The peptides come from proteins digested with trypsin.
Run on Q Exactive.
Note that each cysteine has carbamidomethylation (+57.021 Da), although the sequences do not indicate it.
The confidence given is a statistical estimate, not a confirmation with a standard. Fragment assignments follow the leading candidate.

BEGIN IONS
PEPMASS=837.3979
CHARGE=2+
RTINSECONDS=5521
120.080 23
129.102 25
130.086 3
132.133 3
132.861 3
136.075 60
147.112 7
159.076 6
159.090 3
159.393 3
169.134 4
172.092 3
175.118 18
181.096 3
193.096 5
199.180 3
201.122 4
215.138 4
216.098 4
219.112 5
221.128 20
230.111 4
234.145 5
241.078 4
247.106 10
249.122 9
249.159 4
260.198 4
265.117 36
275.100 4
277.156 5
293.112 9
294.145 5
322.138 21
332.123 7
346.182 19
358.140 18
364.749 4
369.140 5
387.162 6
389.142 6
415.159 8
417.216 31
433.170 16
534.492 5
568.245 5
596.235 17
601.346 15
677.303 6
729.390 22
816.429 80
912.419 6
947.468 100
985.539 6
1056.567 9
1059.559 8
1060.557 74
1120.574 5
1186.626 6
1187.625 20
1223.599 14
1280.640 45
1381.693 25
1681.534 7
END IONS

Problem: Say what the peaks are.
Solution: {"y1 +R": 175.118, "y3 +GN": 346.182, "y4 +A": 417.216, "y6 +AI": 601.346, "y7 +Q": 729.390, "y8 +S": 816.429, "y9 +M": 947.468, "y10 +L": 1060.557, "y11 +Y": 1223.599, "y12 +G": 1280.640, "y13 +T": 1381.693, "b2 +EY": 293.112, "b2-H2O": 275.100, "b4-H2O": 433.170, "b5-H2O": 596.235, "a2": 265.117, "internal TG": 159.076, "internal SQ": 216.098, "internal YL-CO": 249.159, "internal YL": 277.156, "internal YTG": 322.138, "imm. Y": 136.075}

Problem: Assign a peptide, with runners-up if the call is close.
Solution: EYTGYLMSQAIAGNR
Reliability: 0.99